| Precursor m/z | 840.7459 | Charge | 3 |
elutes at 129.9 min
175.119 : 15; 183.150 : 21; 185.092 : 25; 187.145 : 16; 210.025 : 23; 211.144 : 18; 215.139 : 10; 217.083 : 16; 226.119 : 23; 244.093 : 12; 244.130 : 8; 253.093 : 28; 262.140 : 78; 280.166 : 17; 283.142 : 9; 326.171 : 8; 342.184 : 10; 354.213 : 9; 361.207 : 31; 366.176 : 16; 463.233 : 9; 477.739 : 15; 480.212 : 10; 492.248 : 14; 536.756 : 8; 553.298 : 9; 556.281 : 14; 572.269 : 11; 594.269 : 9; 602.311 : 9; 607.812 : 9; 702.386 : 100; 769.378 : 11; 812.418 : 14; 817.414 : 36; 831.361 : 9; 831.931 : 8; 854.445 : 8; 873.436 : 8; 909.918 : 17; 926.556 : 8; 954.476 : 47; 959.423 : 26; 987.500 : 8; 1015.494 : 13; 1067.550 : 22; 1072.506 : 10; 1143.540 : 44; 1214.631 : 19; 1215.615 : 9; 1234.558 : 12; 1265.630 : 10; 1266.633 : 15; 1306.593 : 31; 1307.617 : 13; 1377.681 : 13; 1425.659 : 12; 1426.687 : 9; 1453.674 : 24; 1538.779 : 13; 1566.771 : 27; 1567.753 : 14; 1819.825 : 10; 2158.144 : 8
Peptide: AGDTDSRQQLAYFLHDPLMVDK (prob. 99%)
Calculated monoisotopic mass: 2519.2115 Da; Precursor mass error: +1.7 ppm; Intensity explained: 67%; Cleavages seen: 14 of 21; Organism: Leishmania tarentolae; Measured neutral mass: 2519.216 Da; Residues whose order the peaks leave open: A1-D3, T4-S6, R7-Q8, P17-L18, D21-K22
Identified fragments: y2 (262.140) | y3 (361.207) | y4 (492.248) | y6 (702.386) | y7 (817.414) | y8 (954.476) | y8++ (477.739) | y9 (1067.550) | y10 (1214.631) | y10++ (607.812) | y11 (1377.681) | y16++ (987.500) | b3 (244.093) | b8 (831.361) | b9 (959.423) | b9++ (480.212) | b10 (1072.506) | b10++ (536.756) | b11 (1143.540) | b11++ (572.269) | b12 (1306.593) | b13 (1453.674) | b14 (1566.771) | b16++ (909.918) | y2-H2O (244.130) | int(PL-CO) (183.150) | int(PL) (211.144) | int(DT) (217.083) | int(HD) (253.093) | int(DPL) (326.171) | int(PLM) (342.184) | int(LHD) (366.176) | int(LHDP) (463.233) | int(PLMVD) (556.281)

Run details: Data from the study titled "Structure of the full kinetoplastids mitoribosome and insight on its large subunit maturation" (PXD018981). Species listed for the study: Leishmania tarentolae and Trypanosoma cruzi cruzi. Digestion was done with trypsin. Setup: Q Exactive, HCD.